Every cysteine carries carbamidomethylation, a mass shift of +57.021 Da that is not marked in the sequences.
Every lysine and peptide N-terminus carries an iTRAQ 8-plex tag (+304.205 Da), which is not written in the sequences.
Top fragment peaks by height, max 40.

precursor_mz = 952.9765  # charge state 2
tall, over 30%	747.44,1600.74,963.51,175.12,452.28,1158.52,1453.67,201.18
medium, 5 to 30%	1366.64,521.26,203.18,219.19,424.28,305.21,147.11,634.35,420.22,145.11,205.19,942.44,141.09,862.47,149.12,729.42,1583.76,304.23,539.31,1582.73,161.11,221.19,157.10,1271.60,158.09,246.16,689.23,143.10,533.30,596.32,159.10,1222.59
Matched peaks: y1+ +R 175.12 | y2+ +A 246.16 | y4+ +SS 420.22 | y5+ +T 521.26 | y6+ +I 634.35 | y7+ +I 747.44 | y8+ +D 862.47 | y9+ +T 963.51 | y12+ +GSD 1222.59 | y14+ +GS 1366.64 | y15+ +S 1453.67 | b1+ +F 452.28 | b2+ +S 539.31 | b3+ +G 596.32 | b7+ 942.44 | b9+ +TD 1158.52 | b10+ +I 1271.60 | y1-NH3+ 158.09 | y7-H2O+ 729.42 | a1+ 424.28 | cleaved tag 305.21
Peptide: FSGSGSDTDIITSSAR
Conf.: very high
Monoisotopic mass: 1903.9430 Da; Mass error: -2.4 ppm; Matched intensity: 64%; Backbone bonds with an ion: 12 of 15; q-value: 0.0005; Protein match: 2-isopropylmalate synthase (PTTT1_LOCUS46617, A0A8J9SG73); Taxon: Phaeodactylum tricornutum; Measured neutral mass: 1903.938 Da; Order not fixed by the main ion series: G5-D7

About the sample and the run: The sample was prepared from Phaeodactylum tricornutum. Recorded for this sample: material: cells. The proteins were cleaved with trypsin. Tandem mass spectra were obtained on LTQ Orbitrap Velos.